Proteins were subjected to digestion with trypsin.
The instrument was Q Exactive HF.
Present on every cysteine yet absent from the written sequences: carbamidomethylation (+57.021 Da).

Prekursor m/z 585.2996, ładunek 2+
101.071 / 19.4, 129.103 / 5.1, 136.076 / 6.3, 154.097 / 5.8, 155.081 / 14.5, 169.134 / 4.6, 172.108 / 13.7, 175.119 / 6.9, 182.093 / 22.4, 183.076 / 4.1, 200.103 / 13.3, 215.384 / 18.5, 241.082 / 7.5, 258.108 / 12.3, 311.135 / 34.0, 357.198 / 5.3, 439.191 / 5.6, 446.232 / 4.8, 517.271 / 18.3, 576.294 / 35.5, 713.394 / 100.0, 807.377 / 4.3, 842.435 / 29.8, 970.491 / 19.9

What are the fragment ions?
y1 +R at 175.119 | y4 +EAA at 446.232 | y5 +A at 517.271 | y7 +PV at 713.394 | y7²⁺ at 357.198 | y8 +E at 842.435 | y9 +Q at 970.491 | b2 +QA at 200.103 | b2-H2O at 182.093 | b2-NH3 at 183.076 | b3-NH3 at 311.135 | b4-H2O at 439.191 | a1 at 101.071 | a2 at 172.108 | precursor-H2O²⁺ at 576.294 | internal QE at 258.108

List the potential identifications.
1) QAQEPVAEAAR: 0.99

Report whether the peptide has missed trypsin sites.
None.

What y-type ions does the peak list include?
y1, y4, y5, y7, y8 and y9.

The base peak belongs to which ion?
At m/z 713.394 the ion is y7, which denotes the last 7 residues (PVAEAAR), charge 1+.